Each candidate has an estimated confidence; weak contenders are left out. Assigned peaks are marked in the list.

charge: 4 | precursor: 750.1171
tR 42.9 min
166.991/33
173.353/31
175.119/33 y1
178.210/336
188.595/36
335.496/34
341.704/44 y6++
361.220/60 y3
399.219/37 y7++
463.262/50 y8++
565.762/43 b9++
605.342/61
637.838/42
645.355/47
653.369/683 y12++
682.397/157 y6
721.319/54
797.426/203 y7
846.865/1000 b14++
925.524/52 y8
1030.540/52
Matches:
1. WTGRPTC(cam)RDTSC(cam)VDPPSVKN(deam)AHIVSR - good, 90%
Formula: C125H201N41O41S2
Theoretical neutral mass: 2996.4345 Da
Precursor mass error: +1.6 ppm
Share of listed intensity explained: 76%
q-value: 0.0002
Neutral mass: 2996.439 Da

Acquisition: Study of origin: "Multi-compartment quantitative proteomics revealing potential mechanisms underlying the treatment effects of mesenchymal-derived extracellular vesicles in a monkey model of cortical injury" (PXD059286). Biological source: Macaca mulatta. Recorded for this sample: material: depleted plasma; health: cortical injury of primary motor cortex; time: 14 days after injury (before second infusion). The digest was prepared with trypsin. Fragmentation by HCD; spectra measured on Orbitrap Fusion Lumos.